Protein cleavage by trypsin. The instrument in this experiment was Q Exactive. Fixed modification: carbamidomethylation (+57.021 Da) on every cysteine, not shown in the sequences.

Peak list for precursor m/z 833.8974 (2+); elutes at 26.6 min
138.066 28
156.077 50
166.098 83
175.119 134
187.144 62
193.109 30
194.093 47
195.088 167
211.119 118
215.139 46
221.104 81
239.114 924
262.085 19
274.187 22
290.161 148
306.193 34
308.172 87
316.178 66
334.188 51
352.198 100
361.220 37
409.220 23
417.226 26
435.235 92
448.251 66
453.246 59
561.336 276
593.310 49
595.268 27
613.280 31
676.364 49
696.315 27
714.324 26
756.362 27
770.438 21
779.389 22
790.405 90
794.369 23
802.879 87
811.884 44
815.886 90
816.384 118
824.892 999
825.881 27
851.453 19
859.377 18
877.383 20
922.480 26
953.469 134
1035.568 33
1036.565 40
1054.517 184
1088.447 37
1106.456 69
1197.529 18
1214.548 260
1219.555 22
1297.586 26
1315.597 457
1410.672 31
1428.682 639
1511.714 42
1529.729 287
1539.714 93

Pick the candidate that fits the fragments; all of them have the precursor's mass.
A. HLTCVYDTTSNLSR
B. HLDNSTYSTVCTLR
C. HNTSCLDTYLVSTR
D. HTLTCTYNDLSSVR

HTLTCTYNDLSSVR, labeled D. Compare the matched b and y ions: 4 for A, 2 for B, 3 for C and 20 for D.

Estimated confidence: secure
Annotation: {"175.12": "y1", "187.14": "int TL-CO", "211.12": "a2", "215.14": "int TL", "221.10": "b2-H2O", "239.11": "b2", "262.09": "int TC", "274.19": "y2", "334.19": "b3-H2O", "352.20": "b3", "361.22": "y3", "435.24": "b4-H2O", "448.25": "y4", "453.25": "b4", "561.34": "y5", "595.27": "b5-H2O", "613.28": "b5", "676.36": "y6", "696.32": "b6-H2O", "714.32": "b6", "756.36": "y13-H2O++", "790.41": "y7", "824.89": "prec-H2O++", "859.38": "b7-H2O", "877.38": "b7", "953.47": "y8", "1054.52": "y9", "1088.45": "b9-H2O", "1106.46": "b9", "1197.53": "y10-NH3", "1214.55": "y10", "1297.59": "y11-H2O", "1315.60": "y11", "1410.67": "y12-H2O", "1428.68": "y12", "1511.71": "y13-H2O", "1529.73": "y13"}